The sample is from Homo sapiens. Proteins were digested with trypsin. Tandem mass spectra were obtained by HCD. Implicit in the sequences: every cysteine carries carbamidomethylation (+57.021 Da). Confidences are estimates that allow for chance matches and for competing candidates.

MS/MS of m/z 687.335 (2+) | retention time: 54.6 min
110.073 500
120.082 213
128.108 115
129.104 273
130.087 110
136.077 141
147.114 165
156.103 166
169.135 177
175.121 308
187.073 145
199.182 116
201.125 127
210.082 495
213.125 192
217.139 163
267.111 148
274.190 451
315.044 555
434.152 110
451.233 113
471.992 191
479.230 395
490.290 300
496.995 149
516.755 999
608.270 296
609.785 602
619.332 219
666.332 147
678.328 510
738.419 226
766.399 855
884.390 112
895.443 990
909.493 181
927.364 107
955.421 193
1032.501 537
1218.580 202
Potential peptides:
  (ac)-LGEHEFEALMR | high
Share of listed intensity explained: 68%
Backbone bonds with an ion: 9 of 10
From protein: Beta-adducin (ADD2, P35612)
Position in protein: 360-370
Taxon: Homo sapiens
Stretches of unproven order: L9-M10
Fragment matches:
110.073 500 immonium H
120.082 213 immonium F
128.108 115 a1
129.104 273 unassigned
130.087 110 unassigned
136.077 141 unassigned
147.114 165 unassigned
156.103 166 b1
169.135 177 unassigned
175.121 308 y1
187.073 145 GE internal
199.182 116 unassigned
201.125 127 unassigned
210.082 495 unassigned
213.125 192 b2
217.139 163 unassigned
267.111 148 EH internal
274.190 451 unassigned
315.044 555 unassigned
434.152 110 unassigned
451.233 113 a4
471.992 191 unassigned
479.230 395 b4
490.290 300 y4
496.995 149 unassigned
516.755 999 y8++
608.270 296 b5
609.785 602 y10++
619.332 219 y5
666.332 147 unassigned
678.328 510 precursor-H2O++
738.419 226 unassigned
766.399 855 y6
884.390 112 b7
895.443 990 y7
909.493 181 unassigned
927.364 107 unassigned
955.421 193 b8
1032.501 537 y8
1218.580 202 y10